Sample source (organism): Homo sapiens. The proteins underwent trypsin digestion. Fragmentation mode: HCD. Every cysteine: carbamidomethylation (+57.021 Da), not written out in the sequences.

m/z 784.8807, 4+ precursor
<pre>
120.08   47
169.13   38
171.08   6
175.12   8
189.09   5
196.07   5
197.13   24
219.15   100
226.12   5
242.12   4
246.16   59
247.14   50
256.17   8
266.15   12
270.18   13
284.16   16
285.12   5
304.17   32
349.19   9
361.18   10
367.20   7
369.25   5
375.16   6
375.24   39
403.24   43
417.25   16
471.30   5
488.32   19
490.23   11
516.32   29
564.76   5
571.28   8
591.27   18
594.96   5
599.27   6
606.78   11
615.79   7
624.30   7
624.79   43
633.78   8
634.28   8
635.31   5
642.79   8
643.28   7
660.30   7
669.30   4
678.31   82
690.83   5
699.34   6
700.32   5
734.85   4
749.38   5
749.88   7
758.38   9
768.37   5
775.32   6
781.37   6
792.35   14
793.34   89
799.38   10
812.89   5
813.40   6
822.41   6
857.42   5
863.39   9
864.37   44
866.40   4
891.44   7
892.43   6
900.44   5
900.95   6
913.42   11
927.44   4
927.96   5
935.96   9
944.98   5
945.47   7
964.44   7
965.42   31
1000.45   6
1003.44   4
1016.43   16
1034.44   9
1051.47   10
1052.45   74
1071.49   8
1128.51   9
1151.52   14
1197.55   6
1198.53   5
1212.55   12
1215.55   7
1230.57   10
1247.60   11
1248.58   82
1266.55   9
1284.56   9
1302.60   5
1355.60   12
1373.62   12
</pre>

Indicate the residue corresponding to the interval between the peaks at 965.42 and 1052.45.
The separation is 87.03, consistent with serine (S) at residue mass 87.03.

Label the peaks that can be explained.
y_1 175.12
y_2 246.16
y_3 361.18
y_4 490.23
y_5 591.27
y_6 678.31
y_7 793.34
y_8 864.37
y_9 965.42
y_10 1052.45
y_11 1151.52
y_12 1248.58
y_12^2 624.79
y_13^2 660.30
y_24^2 1198.53
b_2 247.14
b_3 304.17
b_4 403.24
b_5 516.32
b_14^2 758.38
b_16^2 822.41
y_7-18 775.32
y_10-18 1034.44
y_12-18 1230.57
y_12-18^2 615.79
y_13-17 1302.60
b_14-18^2 749.38
b_17-17^2 857.42
b_18-18^2 900.44
b_19-18^2 935.96
a_2 219.15
a_4 375.24
a_5 488.32
internal PV-28 169.13
internal ST-18 171.08
internal ST 189.09
internal PV 197.13
internal PQ 226.12
internal VGV 256.17
internal PVS-18 266.15
internal GVI 270.18
internal PVS 284.16
internal VGVI 369.25
internal PVSTAN(deam) 571.28
F immonium 120.08
b_14-18^2+i 749.88
b_18-18^2+i 900.95

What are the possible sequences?
#1 FVGVIPQYHSSVNSAGSSAPVSTAN(deam)STEDAR (prob. 99%)

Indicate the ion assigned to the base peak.
At m/z 219.15: a_2, corresponding to the first 2 residues (FV), charge 1+, minus CO.

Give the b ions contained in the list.
b2, b3, b4, b5, b14 and b16.

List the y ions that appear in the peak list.
y1, y2, y3, y4, y5, y6, y7, y8, y9, y10, y11, y12, y13 and y24.

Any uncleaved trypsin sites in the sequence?
No missed cleavages.